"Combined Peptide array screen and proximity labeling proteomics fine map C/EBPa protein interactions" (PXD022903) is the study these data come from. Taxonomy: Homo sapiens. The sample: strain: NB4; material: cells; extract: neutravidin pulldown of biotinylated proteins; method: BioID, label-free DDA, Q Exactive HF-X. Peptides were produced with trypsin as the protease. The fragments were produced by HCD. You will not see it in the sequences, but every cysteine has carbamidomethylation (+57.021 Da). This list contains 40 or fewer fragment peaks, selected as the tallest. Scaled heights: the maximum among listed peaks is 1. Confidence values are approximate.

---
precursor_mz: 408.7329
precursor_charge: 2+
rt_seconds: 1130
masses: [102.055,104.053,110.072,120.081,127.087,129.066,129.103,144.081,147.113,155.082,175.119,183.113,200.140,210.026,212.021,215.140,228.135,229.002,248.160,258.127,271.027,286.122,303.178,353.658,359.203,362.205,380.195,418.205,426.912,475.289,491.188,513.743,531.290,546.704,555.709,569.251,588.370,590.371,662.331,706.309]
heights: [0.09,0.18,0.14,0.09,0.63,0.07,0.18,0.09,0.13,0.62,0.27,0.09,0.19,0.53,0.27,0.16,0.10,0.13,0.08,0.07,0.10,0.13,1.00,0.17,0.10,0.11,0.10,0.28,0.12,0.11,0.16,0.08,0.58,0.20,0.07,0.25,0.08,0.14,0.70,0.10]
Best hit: NNLLNTK
ID confidence: very likely, 90%
Next best: nothing close
Modifications: none
Monoisotopic mass: 815.4501 Da
Precursor mass error: +1.4 ppm
Backbone bonds with an ion: 5 of 6
Species: Homo sapiens
Observed mass: 815.451 Da
Fragment ions: 129.10 y1-H2O; 147.11 y1; 248.16 y2; 362.21 y3; 475.29 y4; 588.37 y5
Likely co-fragmented peptide: GPMLDQR [z=2] - 155.08 b2; 175.12 y1; 286.12 b3; 303.18 y2; 418.21 y3; 531.29 y4; 662.33 y5